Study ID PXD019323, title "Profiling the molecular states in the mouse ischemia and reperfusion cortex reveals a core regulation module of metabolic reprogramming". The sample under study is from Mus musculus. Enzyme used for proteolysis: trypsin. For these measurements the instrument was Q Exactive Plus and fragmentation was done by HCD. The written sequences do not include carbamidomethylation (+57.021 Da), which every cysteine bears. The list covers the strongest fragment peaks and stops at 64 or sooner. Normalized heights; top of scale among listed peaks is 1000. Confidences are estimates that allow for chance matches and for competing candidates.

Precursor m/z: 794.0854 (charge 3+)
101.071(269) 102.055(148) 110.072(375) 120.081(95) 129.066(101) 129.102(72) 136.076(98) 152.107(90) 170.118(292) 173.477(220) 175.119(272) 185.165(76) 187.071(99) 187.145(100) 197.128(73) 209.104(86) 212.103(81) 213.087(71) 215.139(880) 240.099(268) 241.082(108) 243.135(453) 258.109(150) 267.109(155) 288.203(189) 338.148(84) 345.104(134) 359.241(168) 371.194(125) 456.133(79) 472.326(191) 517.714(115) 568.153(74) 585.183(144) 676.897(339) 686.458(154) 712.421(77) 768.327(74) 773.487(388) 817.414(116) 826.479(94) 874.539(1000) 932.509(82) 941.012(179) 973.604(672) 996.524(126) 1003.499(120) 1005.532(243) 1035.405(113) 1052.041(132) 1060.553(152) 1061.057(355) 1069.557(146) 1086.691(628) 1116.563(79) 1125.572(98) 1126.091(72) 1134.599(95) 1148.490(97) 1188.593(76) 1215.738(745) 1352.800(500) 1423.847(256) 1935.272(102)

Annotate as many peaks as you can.
175.12 y_1 +R; 288.20 y_2 +L; 359.24 y_3 +A; 472.33 y_4 +I; 686.46 y_5 +K[hydroxyisobutyryl]; 773.49 y_6 +S; 874.54 y_7 +T; 973.60 y_8 +V; 1086.69 y_9 +L; 1215.74 y_10 +E; 1352.80 y_11 +H; 676.90 y_11²⁺; 1423.85 y_12 +A; 712.42 y_12²⁺; 826.48 y_14²⁺ +DL; 941.01 y_16²⁺ +ND; 1005.53 y_17²⁺ +E; 1069.56 y_18²⁺ +Q; 243.14 b_2 +LE; 371.19 b_3 +Q; 932.51 y_16-NH3²⁺; 996.52 y_17-H2O²⁺; 1060.55 y_18-H2O²⁺; 1061.06 y_18-NH3²⁺; 1125.57 y_19-NH3²⁺; 1148.49 b_10-NH3; 215.14 a_2; 209.10 internal-AH; 240.10 internal-EQ-H2O; 258.11 internal-EQ; 267.11 internal-HE; 338.15 internal-AHE; 345.10 internal-NDD; 101.07 immonium Q; 102.06 immonium E; 110.07 immonium H

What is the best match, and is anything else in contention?
LEQENDDLAHELVTSK[hydroxyisobutyryl]IALR
Estimated confidence: fairly high

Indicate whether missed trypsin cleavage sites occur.
It has none.

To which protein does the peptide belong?
Rab GTPase-activating protein 1 (Rabgap1, A2AWA9), residues 847 to 866; it is shared, with other genes numbering 1.

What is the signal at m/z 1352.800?
Ion: y_11. m/z: 1352.800. Corresponds to the last 11 residues (HELVTSKIALR), charge 1+.

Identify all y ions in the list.
y1, y2, y3, y4, y5, y6, y7, y8, y9, y10, y11, y12, y14, y16, y17 and y18.